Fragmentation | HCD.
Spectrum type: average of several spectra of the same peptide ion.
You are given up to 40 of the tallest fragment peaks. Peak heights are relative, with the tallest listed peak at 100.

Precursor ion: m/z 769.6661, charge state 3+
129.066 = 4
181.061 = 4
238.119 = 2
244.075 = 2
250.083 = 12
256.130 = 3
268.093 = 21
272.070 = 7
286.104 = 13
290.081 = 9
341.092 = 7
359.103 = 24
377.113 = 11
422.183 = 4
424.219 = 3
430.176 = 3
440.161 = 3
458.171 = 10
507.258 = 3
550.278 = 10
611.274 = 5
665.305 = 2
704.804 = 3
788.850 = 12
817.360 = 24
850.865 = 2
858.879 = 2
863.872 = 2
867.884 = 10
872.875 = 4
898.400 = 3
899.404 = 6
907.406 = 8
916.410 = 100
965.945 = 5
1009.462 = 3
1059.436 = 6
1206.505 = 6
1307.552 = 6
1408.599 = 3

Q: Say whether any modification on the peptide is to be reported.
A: Yes. The peptide carries the following: acetylation on the N-terminus, carbamidomethylation on C2, carbamidomethylation on C13 and carbamidomethylation on C19.

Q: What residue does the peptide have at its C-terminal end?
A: Arginine, R.

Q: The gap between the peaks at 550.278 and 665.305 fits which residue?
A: It works out to 115.027, which fits aspartate (D) (residue mass 115.027).

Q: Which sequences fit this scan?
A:
#1 [+42.0106]-SC[+57.0215]SVPTGPATTFC[+57.0215]SFDKSC[+57.0215]R [0.99]

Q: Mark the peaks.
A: y3 +SC[+57.0215]R (422.183) | y4 +K (550.278) | y5 +D (665.305) | y8 +C[+57.0215]SF (1059.436) | y9 +F (1206.505) | y10 +T (1307.552) | y11++ +T (704.804) | y13++ +PA (788.850) | y14++ +G (817.360) | y15++ +T (867.884) | y16++ +P (916.410) | y17++ +V (965.945) | y18++ +S (1009.462) | b2 +[+42.0106]-SC[+57.0215] (290.081) | b3 +S (377.113) | b13 (1408.599) | y15-H2O++ (858.879) | y16-H2O++ (907.406) | b2-H2O (272.070) | b3-H2O (359.103) | b4-H2O (458.171) | internal PTG-H2O (238.119) | internal PTG (256.130) | internal PTGPA (424.219)

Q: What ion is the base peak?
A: The ion observed at m/z 916.410 is y16++. It represents the last 16 residues (PTGPATTFCSFDKSCR), charge 2+.

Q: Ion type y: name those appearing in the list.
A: y3, y4, y5, y8, y9, y10, y11, y13, y14, y15, y16, y17 and y18.